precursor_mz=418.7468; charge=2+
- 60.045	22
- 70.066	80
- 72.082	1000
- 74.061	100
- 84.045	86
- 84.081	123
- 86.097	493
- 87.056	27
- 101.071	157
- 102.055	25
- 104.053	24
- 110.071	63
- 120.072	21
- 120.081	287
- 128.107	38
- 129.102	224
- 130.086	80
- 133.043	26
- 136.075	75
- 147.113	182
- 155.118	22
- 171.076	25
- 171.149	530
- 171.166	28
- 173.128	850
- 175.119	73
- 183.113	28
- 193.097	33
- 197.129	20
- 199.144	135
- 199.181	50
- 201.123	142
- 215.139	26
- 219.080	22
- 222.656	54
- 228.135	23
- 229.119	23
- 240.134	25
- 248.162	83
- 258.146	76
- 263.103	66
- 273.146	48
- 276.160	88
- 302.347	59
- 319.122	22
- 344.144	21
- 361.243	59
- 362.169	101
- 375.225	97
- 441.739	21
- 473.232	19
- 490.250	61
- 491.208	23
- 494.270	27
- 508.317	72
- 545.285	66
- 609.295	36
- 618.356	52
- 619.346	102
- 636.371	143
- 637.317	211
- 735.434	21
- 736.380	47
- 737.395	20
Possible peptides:
1) TVQFLTK (prob. 99%)
Formula: C39H65N9O11; Theoretical neutral mass: 835.4804 Da; Precursor error: -1.6 ppm; Matched intensity: 63%; Bond coverage: 6 of 6; Species: Giardia duodenalis; Neutral mass: 835.479 Da
Annotated peaks:
y1 +K: 147.113
y2 +T: 248.162
y3 +L: 361.243
y4 +F: 508.317
y5 +Q: 636.371
y6 +V: 735.434
b2 +TV: 201.123
y1-H2O: 129.102
y1-NH3: 130.086
y5-H2O: 618.356
y5-NH3: 619.346
b2-H2O: 183.113
a1: 74.061
a2: 173.128
internal LT-H2O: 197.129
internal LT: 215.139
internal VQ: 228.135
imm(V): 72.082
imm(Q-NH3): 84.045
imm(K-NH3): 84.081
imm(L/I): 86.097
imm(Q): 101.071
imm(F): 120.081

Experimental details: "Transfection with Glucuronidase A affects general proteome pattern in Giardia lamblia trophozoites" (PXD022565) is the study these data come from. The sample was sourced from Giardia duodenalis assemblage B. Recorded for this sample: strain: WBC6; material: trophozoites; genotype: wild type (untransfected); medium: modified TYI-S-33. The proteins were cleaved with trypsin. Spectra were recorded on Q Exactive HF using HCD fragmentation.